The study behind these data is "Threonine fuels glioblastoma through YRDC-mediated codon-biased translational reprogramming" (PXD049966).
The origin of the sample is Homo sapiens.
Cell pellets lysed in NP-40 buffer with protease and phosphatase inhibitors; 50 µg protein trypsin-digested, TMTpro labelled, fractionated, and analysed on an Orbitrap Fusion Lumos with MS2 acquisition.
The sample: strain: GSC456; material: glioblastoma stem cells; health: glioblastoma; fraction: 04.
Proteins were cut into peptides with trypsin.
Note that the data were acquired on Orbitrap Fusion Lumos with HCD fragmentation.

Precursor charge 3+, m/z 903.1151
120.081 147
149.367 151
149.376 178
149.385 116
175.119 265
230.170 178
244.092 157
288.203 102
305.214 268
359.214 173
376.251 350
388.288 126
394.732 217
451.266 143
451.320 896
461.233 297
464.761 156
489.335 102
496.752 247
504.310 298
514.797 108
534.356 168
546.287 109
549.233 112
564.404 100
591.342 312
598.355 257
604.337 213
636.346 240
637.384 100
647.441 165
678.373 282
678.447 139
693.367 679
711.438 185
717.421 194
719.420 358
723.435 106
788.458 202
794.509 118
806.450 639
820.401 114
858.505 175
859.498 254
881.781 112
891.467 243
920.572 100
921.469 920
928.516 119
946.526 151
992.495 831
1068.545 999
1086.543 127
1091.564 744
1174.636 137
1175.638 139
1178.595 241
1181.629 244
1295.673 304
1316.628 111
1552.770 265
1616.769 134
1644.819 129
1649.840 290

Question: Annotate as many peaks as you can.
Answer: 120.081 imm F; 175.119 y1; 244.092 int(QD); 288.203 y2; 305.214 intact tag; 376.251 b1; 451.266 y3; 504.310 b2; 591.342 b3; 636.346 y5; 678.373 b4; 693.367 y6; 806.450 y7; 881.781 precursor-CH4SO 3+; 992.495 b7; 1068.545 y9; 1091.564 b8; 1178.595 b9; 1181.629 y10; 1295.673 y11; 1552.770 y14-CH4SO; 1616.769 y14

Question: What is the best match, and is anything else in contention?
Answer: [TMTpro]-AQSSQDAVSSM[Oxidation]NLFDLGGQYLR
Reliability: 0.99
Close rivals: none close
Probably mixed in: [TMTpro]-NGQLAASVETAGDSELFLM[Oxidation]K[TMTpro] (3+, m/z 902.48): 451.320 y1; 598.355 y2; 604.337 b3; 711.438 y3; 717.421 b4; 788.458 b5; 858.505 y4; 859.498 b6; 946.526 b7; 1174.636 b9